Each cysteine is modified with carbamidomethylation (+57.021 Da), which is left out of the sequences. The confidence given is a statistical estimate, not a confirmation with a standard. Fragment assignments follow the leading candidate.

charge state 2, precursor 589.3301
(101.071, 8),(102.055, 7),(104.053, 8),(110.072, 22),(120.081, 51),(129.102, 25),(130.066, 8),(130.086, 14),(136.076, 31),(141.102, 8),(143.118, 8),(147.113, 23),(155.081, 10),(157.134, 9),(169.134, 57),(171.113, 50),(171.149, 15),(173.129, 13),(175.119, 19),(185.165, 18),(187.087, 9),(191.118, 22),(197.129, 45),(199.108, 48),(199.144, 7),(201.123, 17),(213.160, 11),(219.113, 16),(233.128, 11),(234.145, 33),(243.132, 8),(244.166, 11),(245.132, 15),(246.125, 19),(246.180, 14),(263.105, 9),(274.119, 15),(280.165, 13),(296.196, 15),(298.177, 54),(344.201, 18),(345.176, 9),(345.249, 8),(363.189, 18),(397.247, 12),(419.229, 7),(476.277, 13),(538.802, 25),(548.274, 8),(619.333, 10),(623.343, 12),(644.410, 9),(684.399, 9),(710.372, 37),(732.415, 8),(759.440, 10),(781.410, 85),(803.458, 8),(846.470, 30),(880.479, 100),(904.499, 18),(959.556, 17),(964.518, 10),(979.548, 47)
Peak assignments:
- 147.113: y1
- 234.145: y2
- 363.189: y3
- 476.277: y4
- 623.343: y5
- 710.372: y6
- 781.410: y7
- 880.479: y8
- 979.548: y9
- 538.802: y10(2+)
- 199.108: b2
- 298.177: b3
- 397.247: b4
- 129.102: y1-H2O
- 130.086: y1-NH3
- 345.176: y3-H2O
- 280.165: b3-H2O
- 171.113: a2
- 169.134: int PV-CO
- 171.149: int VV-CO
- 197.129: int PV
- 199.144: int VV
- 243.132: int LE
- 296.196: int PVV
- 419.229: int ASFL
- 102.055: imm E
- 120.081: imm F
Ranked matches:
1) TPVVASFLESK, probability 90%
Modified residues: none
Formula: C54H88N12O17
Calculated monoisotopic mass: 1176.6390 Da
Mass error: +5.6 ppm
Matched intensity: 63%
Bonds covered: 10 of 10
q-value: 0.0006
Protein's organism: Gallus gallus
Stretches of unproven order: none

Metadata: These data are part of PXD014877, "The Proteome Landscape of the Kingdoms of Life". Conditions of this sample: organism: Gallus gallus; fraction: high-pH fraction 7. Digestion of the proteins employed trypsin. Fragmentation was carried out by HCD, with Q Exactive as the instrument.